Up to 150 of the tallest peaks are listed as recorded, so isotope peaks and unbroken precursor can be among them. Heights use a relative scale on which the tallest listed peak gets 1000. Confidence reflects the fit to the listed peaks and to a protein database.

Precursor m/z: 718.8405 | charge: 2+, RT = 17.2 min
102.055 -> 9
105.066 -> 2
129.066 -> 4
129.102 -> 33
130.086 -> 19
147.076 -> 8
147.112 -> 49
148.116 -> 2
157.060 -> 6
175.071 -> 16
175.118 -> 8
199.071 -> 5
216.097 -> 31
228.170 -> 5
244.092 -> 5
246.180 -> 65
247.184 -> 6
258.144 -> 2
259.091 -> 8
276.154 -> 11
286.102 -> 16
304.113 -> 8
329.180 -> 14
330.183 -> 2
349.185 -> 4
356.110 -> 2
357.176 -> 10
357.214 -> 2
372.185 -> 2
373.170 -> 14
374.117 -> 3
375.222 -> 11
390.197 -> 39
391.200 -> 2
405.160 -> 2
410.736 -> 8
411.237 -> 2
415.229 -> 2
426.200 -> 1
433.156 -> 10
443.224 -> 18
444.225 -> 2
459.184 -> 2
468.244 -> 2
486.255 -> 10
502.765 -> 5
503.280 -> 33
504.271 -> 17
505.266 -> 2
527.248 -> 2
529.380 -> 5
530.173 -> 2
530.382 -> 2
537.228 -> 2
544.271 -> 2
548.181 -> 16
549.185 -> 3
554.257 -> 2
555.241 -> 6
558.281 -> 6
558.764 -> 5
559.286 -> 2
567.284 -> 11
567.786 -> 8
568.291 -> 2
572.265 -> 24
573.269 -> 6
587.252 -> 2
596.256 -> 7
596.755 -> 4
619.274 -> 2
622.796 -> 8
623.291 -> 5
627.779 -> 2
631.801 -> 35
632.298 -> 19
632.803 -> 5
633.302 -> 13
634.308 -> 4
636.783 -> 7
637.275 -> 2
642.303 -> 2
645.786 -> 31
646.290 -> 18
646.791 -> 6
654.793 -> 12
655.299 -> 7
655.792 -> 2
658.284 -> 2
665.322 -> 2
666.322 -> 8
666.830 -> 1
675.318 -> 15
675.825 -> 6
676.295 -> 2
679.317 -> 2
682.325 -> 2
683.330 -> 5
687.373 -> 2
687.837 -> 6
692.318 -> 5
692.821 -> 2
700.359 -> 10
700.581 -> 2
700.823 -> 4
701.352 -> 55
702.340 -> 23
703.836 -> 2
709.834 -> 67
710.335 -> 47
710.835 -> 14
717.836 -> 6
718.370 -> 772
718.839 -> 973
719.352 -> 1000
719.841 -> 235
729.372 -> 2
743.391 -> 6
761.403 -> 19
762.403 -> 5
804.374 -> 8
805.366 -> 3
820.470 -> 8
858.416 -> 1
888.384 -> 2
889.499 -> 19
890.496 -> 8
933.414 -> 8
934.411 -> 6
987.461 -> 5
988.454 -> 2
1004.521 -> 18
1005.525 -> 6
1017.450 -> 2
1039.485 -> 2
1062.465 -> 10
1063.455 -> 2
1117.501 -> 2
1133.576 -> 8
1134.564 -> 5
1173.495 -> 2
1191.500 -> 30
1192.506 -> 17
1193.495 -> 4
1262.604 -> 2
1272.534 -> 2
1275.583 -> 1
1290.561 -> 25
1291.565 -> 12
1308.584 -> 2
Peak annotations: immonium E = 102.055; y1-H2O = 129.102; y1-NH3 = 130.086; a2 = 147.076; y1 = 147.112; y1+i = 148.116; b2-H2O = 157.060; b2 = 175.071; y2-H2O = 228.170; y2 = 246.180; y2+i = 247.184; int. KE = 258.144; int. EE = 259.091; b3-H2O = 286.102; b3 = 304.113; int. EED-H2O = 356.110; y3-H2O = 357.214; int. EDK = 373.170; int. EED = 374.117; y3 = 375.222; a4 = 405.160; b4 = 433.156; y4-H2O = 486.255; y8²⁺ = 502.765; y4 = 504.271; b5-H2O = 530.173; b5 = 548.181; b5+i = 549.185; y9-H2O²⁺ = 558.281; y9-NH3²⁺ = 558.764; y9²⁺ = 567.284; y9²⁺+i = 567.786; y9²⁺+2i = 568.291; b10-H2O²⁺ = 587.252; b10²⁺ = 596.256; b10²⁺+i = 596.755; y10-H2O²⁺ = 622.796; y10-NH3²⁺ = 623.291; y10²⁺ = 631.801; y10²⁺+i = 632.298; y10²⁺+2i = 632.803; b11-H2O²⁺ = 636.783; b11-NH3²⁺ = 637.275; b11²⁺ = 645.786; b11²⁺+i = 646.290; b11²⁺+2i = 646.791; y11-H2O²⁺ = 666.322; y11-H2O²⁺+i = 666.830; y11²⁺ = 675.318; y11²⁺+i = 675.825; prec-H2O²⁺ = 709.834; prec-H2O²⁺+i = 710.335; prec-H2O²⁺+2i = 710.835; prec²⁺ = 718.839; y6-H2O = 743.391; y6 = 761.403; y6+i = 762.403; b7 = 804.374; y7 = 889.499; y7+i = 890.496; b8 = 933.414; b8+i = 934.411; y8 = 1004.521; y8+i = 1005.525; b9 = 1062.465; y9 = 1133.576; b10-H2O = 1173.495; b10 = 1191.500; b10+i = 1192.506; y10 = 1262.604; b11 = 1290.561; b11+i = 1291.565
Assignment: SSEEDKKEEEVK
Estimated confidence: 99%
Competing matches: none in contention
Modified residues: none; Cleavages seen: 11 of 11; Protein match: General vesicular transport factor p115 (USO1, O60763); Protein positions: 631-642; Measured neutral mass: 1435.666 Da

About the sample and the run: The sample derives from Homo sapiens. Conditions of this sample: material: primary fallopian tube epithelial cells. Protein cleavage by trypsin. Fragmentation by HCD.